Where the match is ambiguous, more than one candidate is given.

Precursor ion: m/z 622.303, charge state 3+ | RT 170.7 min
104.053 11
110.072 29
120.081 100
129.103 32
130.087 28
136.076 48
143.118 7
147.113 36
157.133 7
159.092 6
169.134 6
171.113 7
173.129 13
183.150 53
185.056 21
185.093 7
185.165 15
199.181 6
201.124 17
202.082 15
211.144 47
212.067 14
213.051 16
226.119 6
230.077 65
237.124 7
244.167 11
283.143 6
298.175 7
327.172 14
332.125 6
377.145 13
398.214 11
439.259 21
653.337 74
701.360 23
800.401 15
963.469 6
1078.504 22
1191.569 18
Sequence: N[+0.9840]NFSPIIDYFPGTHNK
Chance of being right: 70%
Other possibilities: NN[+0.9840]FSPIIDYFPGTHNK, 25%
Source protein: Cytochrome P450 2C9 (CYP2C9, P11712)
Protein positions: 217-232
Protein's organism: Homo sapiens
Observed mass: 1863.887 Da
Ions assigned (best match): 120.08 Imm-F; 653.34 y6; 230.08 b2; 183.15 internal-PI-CO; 136.08 Imm-Y; 211.14 internal-PI; 147.11 y1; 129.10 y1-H2O; 110.07 Imm-H; 130.09 y1-NH3; 701.36 y12++; 1078.50 y9; 439.26 internal-PIID; 1191.57 y10; 213.05 b2-NH3; 800.40 y7; 202.08 a2; 327.17 y6++; 212.07 b2-H2O; 377.15 b3; 398.21 y3; 298.18 internal-SPI; 185.09 internal-SP; 963.47 y8

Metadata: The sample was prepared from Homo sapiens. Sample conditions: method: Q Exactive, LC-MS/MS. Fragmented using HCD.